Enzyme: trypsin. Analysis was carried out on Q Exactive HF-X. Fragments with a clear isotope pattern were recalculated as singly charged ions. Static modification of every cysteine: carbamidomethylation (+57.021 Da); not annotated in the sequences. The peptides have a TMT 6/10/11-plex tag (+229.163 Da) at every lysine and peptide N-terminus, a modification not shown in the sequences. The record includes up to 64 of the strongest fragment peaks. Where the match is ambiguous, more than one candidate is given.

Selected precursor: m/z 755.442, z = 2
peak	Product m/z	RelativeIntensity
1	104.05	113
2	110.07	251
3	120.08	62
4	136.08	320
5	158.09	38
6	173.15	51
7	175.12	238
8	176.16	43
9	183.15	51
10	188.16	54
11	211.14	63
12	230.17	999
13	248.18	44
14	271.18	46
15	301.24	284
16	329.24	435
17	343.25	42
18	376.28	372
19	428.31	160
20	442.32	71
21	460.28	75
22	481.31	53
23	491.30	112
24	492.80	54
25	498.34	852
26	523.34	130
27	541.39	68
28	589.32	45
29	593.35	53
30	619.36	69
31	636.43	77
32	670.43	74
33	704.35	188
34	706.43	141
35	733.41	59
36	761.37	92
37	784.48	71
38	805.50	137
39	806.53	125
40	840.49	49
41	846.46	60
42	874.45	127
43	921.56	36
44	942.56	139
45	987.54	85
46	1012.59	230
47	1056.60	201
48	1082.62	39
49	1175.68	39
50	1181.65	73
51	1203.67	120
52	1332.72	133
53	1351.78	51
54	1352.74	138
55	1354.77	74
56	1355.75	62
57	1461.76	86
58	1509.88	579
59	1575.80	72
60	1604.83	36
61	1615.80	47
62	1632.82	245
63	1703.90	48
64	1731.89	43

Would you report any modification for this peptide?
Yes. On the peptide: deamidation on N4.

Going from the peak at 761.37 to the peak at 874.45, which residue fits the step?
The gap is 113.08, which matches leucine or isoleucine (L/I), residue mass 113.08.

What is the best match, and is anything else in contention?
VMEN[Deamidated]GLLFK
Chance of being right: 99%

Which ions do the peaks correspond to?
ion	m/z
y1	376.28
y2	523.34
y3	636.43
y5	806.53
y6	921.56
y8	1181.65
b1	329.24
b2	460.28
b3	589.32
b4	704.35
b5	761.37
b6	874.45
b7	987.54
a1	301.24
a6	846.46
precursor	1509.88
imm. M	104.05
imm. F	120.08
cleaved tag	230.17

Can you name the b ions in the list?
b1, b2, b3, b4, b5, b6 and b7.